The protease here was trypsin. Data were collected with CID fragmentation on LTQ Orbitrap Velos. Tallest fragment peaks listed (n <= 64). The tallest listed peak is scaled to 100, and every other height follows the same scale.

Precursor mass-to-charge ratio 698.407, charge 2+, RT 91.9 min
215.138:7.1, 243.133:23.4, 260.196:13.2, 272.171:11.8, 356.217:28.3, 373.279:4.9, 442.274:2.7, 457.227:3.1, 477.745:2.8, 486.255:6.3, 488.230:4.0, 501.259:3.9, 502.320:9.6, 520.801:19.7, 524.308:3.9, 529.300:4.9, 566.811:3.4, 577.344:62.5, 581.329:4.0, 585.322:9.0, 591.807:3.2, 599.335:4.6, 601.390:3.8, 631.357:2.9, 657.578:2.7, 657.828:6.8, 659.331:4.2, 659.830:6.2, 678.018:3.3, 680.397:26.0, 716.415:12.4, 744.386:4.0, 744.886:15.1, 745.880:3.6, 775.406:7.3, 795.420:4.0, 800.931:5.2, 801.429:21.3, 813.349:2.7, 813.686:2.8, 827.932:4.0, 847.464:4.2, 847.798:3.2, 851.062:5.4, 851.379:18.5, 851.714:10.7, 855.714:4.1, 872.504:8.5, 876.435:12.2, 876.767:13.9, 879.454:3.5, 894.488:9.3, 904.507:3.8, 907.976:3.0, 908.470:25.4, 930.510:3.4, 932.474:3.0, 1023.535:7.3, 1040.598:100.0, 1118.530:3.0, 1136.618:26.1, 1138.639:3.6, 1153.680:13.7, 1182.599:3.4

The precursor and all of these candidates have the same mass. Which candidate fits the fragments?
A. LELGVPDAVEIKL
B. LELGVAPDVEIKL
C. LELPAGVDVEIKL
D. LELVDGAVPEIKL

C, which is LELPAGVDVEIKL. Matches (b and y ions) = 14 for A, 16 for B, 19 for C and 12 for D.

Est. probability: 0.99
Peaks accounted for:
* 260.20 = y2
* 373.28 = y3
* 502.32 = y4
* 601.39 = y5
* 716.42 = y6
* 872.50 = y8
* 1040.60 = y10
* 520.80 = y10^2
* 1153.68 = y11
* 577.34 = y11^2
* 243.13 = b2
* 356.22 = b3
* 524.31 = b5
* 581.33 = b6
* 680.40 = b7
* 795.42 = b8
* 894.49 = b9
* 1023.54 = b10
* 1136.62 = b11
* 215.14 = a2
* 457.23 = int(DVEI)